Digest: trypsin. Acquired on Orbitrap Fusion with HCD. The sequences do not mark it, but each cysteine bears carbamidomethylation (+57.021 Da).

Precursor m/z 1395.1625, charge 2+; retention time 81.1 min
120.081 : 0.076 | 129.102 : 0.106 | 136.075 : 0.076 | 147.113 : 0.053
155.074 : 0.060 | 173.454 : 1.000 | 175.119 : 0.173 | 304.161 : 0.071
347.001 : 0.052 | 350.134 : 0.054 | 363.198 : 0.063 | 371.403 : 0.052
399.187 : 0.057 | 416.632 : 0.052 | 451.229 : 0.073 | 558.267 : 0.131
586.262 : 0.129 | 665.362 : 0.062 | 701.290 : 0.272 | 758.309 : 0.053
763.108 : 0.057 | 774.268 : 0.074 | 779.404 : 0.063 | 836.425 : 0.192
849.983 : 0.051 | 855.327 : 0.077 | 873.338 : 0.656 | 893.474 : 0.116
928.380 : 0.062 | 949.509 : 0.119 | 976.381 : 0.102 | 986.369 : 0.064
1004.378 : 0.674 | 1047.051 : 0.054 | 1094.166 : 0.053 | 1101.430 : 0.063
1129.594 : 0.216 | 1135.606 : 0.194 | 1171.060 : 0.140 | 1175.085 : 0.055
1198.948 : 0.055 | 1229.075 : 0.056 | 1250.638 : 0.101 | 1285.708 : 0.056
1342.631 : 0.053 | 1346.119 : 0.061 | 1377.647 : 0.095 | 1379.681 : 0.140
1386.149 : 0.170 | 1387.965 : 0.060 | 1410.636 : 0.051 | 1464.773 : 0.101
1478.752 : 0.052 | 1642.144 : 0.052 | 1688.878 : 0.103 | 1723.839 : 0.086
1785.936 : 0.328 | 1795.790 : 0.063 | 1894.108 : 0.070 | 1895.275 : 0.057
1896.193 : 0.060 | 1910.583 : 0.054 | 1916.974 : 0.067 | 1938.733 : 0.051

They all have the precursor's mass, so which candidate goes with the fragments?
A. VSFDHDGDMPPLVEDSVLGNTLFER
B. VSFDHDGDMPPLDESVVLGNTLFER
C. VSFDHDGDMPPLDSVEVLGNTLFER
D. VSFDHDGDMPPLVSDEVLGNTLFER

Candidate A.

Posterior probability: 0.99
Explained peaks: 120.081 (imm. F), 175.119 (y1), 304.161 (y2), 350.134 (internal SFD), 451.229 (y3), 558.267 (a5), 586.262 (b5), 665.362 (y5), 701.290 (b6), 758.309 (b7), 779.404 (y6), 836.425 (y7), 855.327 (b8-H2O), 873.338 (b8), 893.474 (y16²⁺), 949.509 (y8), 976.381 (a9), 986.369 (b9-H2O), 1004.378 (b9), 1101.430 (b10), 1135.606 (y10), 1171.060 (y21²⁺), 1250.638 (y11), 1379.681 (y12), 1386.149 (p-H2O²⁺), 1410.636 (b13), 1478.752 (y13), 1688.878 (y15), 1785.936 (y16), 1916.974 (y17)